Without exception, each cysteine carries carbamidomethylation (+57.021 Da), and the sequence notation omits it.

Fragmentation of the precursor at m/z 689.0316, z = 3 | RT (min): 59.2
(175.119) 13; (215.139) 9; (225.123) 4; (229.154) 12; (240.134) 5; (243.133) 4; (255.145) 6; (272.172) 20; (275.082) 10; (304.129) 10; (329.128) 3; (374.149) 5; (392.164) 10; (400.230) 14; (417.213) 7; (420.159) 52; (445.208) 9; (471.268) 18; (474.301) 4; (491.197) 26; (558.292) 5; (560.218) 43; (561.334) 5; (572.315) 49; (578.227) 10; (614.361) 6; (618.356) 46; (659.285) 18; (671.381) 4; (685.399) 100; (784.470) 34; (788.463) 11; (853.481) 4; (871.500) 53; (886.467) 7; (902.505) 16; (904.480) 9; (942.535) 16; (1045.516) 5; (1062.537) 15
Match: ELGYLGSLAVCNVAGSSLVR
Probability correct: 0.90
Chemical formula: C89H149N25O29S
Calculated monoisotopic mass: 2064.0674 Da
Matched intensity: 24%
Neutral mass: 2064.073 Da
Residues the ladder does not order: E1-L2, G3-A9, V13-A14, S17-V19
Interpreted peaks: y1 175.12, y4 474.30, y5 561.33, y6 618.36, y8 788.46, y9 902.51, y10 1062.54, b2 243.13, b9 904.48, y7-H2O 671.38, y10-NH3 1045.52, b2-H2O 225.12, b4-H2O 445.21, b5-H2O 558.29, b9-H2O 886.47, a2 215.14, int. VCN 374.15

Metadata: Protein digestion was performed with trypsin. The mass spectrometer used was Q Exactive HF, with HCD as the fragmentation method.